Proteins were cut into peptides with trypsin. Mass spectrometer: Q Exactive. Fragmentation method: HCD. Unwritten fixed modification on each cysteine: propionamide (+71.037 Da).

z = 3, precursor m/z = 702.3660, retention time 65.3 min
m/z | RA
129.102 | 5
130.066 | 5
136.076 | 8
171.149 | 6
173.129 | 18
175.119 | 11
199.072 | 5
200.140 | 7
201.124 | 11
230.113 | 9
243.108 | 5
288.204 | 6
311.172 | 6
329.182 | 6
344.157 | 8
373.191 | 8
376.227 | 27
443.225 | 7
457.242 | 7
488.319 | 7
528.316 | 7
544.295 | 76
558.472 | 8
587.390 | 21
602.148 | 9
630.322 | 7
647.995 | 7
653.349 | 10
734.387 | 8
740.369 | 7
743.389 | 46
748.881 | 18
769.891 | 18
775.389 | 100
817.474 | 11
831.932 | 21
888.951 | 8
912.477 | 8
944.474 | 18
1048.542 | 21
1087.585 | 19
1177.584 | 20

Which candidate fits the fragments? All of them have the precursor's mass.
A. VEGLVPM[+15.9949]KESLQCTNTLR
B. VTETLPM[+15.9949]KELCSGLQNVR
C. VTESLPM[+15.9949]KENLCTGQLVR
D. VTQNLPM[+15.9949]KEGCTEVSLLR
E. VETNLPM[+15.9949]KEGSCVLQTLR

D (VTQNLPM[+15.9949]KEGCTEVSLLR). Totals of matched b and y ions: 2 for A, 3 for B, 2 for C, 14 for D and 2 for E.

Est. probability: 0.99
Ion assignments:
  173.129 a(2)
  175.119 y(1)
  201.124 b(2)
  230.113 int. TQ
  243.108 int. QN
  288.204 y(2)
  311.172 b(3)-H2O
  329.182 b(3)
  344.157 int. TQN
  373.191 int. PM[+15.9949]K
  443.225 b(4)
  457.242 int. TQNL
  488.319 y(4)
  587.390 y(5)
  653.349 b(6)
  743.389 y(13)-CH4SO 2+
  775.389 y(13) 2+
  817.474 y(7)
  831.932 y(14) 2+
  888.951 y(15) 2+
  944.474 y(16)-NH3 2+
  1048.542 y(9)
  1177.584 y(10)